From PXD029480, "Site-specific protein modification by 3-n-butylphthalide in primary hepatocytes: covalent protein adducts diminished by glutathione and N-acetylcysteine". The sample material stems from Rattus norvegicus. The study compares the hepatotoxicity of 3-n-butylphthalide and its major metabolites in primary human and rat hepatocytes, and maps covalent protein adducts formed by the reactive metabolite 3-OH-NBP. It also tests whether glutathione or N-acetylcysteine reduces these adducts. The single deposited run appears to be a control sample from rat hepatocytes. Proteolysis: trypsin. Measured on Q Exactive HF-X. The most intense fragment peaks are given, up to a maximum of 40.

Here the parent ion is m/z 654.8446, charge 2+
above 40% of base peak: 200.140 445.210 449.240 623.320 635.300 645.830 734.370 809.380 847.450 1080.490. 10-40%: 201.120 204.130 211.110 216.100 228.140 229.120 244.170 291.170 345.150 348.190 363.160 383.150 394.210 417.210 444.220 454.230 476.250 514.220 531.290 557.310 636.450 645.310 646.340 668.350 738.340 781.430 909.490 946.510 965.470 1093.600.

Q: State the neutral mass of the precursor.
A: It comes to 1307.675 Da, via (m/z − 1.00728) × 2.

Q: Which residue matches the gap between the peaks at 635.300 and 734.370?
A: Gap: 99.070 | Match: valine (V) | Residue mass: 99.068

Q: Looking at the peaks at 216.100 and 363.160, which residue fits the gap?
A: The peaks are 147.060 apart, matching phenylalanine (F) with residue mass 147.068.

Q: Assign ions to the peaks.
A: y_3 +SGK 291.170 | y_4 +G 348.190 | y_5 +T 449.240 | y_7 +GE 635.300 | y_8 +V 734.370 | y_9 +L 847.450 | y_10 +V 946.510 | y_11 +F 1093.600 | b_2 +QS 216.100 | b_3 +F 363.160 | b_3-H2O 345.150 | b_4-H2O 444.220 | b_4-NH3 445.210 | b_5-H2O 557.310 | parent-H2O++ 645.830 | parent-NH3++ 646.340

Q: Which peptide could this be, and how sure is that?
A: {"QSFVLVGETGSGK": "99%"}

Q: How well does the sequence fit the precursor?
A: That is an error of +1.9 ppm, since the calculated m/z is 654.8433.

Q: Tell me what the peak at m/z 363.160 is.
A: m/z 363.160: b_3, the first 3 residues (QSF), charge 1+.

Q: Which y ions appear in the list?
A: y3, y4, y5, y7, y8, y9, y10 and y11.

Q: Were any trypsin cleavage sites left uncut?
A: Zero missed sites.